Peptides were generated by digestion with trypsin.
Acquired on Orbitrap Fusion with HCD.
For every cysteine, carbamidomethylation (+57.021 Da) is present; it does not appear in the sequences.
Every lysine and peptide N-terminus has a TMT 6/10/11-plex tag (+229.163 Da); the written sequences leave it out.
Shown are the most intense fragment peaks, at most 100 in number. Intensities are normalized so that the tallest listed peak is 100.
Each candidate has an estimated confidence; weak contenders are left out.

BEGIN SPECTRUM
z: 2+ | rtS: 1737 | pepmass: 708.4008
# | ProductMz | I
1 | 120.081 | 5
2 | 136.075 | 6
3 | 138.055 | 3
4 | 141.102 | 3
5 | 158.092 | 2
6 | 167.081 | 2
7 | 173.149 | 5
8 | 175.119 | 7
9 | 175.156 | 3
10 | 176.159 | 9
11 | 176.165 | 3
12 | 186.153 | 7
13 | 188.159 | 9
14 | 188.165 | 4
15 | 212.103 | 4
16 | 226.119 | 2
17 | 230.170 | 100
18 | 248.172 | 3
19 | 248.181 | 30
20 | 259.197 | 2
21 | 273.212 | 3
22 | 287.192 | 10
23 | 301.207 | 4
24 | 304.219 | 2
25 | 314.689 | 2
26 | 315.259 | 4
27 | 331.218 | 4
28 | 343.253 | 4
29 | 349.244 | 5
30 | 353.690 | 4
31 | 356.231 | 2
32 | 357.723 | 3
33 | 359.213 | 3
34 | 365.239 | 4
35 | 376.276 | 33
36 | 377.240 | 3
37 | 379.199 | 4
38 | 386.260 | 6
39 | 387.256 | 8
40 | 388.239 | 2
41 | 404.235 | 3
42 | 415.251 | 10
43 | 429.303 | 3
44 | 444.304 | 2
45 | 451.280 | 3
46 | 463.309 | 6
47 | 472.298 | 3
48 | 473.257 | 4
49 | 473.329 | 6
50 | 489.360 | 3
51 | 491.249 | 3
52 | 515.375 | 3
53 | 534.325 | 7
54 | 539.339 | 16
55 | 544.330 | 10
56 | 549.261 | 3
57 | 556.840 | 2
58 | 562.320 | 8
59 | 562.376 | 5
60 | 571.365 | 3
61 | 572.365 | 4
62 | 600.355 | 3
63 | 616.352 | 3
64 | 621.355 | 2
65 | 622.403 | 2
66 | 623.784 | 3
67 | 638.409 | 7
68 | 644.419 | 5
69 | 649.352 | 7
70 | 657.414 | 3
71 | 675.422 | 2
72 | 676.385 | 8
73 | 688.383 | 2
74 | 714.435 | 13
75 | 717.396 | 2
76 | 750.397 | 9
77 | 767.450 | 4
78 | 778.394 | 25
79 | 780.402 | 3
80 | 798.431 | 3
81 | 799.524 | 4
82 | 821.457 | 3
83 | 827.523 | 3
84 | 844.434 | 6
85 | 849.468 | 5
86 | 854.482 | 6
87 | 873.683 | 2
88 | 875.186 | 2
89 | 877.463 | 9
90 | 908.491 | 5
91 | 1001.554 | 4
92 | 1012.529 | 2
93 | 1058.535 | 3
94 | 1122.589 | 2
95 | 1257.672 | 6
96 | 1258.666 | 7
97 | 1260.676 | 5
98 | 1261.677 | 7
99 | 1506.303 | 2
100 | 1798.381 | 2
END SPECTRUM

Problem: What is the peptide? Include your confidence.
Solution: GQFSEVYK
ID confidence: 99%

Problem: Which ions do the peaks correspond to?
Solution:
* 376.276 = y1
* 539.339 = y2
* 638.409 = y3
* 767.450 = y4
* 854.482 = y5
* 1001.554 = y6
* 287.192 = b1
* 415.251 = b2
* 562.320 = b3
* 649.352 = b4
* 778.394 = b5
* 877.463 = b6
* 259.197 = a1
* 387.256 = a2
* 534.325 = a3
* 621.355 = a4
* 750.397 = a5
* 849.468 = a6
* 120.081 = Imm-F
* 136.075 = Imm-Y
* 230.170 = whole tag

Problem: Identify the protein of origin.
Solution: Serine/threonine-protein kinase Nek6 (Nek6, P59895), residues 54 to 61.

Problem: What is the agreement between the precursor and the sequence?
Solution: The m/z calculates to 708.4004, so the error is +0.6 ppm.